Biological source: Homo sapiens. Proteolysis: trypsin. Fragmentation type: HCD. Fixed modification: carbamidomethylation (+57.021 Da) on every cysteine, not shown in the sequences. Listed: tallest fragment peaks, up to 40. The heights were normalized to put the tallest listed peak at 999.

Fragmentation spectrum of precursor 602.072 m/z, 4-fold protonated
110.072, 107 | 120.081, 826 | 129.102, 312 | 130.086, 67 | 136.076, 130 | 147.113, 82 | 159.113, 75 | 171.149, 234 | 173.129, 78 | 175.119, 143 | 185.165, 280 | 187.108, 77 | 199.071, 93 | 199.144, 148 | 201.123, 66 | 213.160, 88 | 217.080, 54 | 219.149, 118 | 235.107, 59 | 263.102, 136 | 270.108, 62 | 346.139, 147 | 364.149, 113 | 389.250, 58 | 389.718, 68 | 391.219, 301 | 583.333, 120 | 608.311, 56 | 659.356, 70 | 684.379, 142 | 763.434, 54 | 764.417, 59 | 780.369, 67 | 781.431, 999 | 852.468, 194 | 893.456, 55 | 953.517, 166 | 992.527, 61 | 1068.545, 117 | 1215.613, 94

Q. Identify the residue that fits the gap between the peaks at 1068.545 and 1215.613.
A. A difference of 147.068 is observed; it matches phenylalanine (F), residue mass 147.068.

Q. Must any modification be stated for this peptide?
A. Yes. On the peptide: oxidation on M5.

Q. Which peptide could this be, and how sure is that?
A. LVKGM(ox)NFSVVVFDTAPTGHTLR (prob. 99%)

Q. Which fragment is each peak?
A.
110.072,immonium H
120.081,immonium F
159.113,internal SV-CO
171.149,internal VV-CO
175.119,y1
185.165,a2
187.108,internal SV
199.144,internal VV
213.160,b2
235.107,internal FS
263.102,internal FD
346.139,internal FDT-H2O
364.149,internal FDT
389.250,y3
391.219,y7++
583.333,y5
608.311,y11++
659.356,b6
684.379,y6
781.431,y7
852.468,y8
893.456,b8
953.517,y9
992.527,b9
1068.545,y10
1215.613,y11

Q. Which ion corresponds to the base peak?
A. The peak at m/z 781.431 belongs to y7, i.e. the last 7 residues (PTGHTLR), charge 1+.

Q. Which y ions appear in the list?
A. y1, y3, y5, y6, y7, y8, y9, y10 and y11.

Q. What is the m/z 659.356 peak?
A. You are looking at b6 at m/z 659.356, which corresponds to the first 6 residues (LVKGMN), charge 1+.

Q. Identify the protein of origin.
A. ATPase GET3 (GET3, O43681), residues 154 to 175.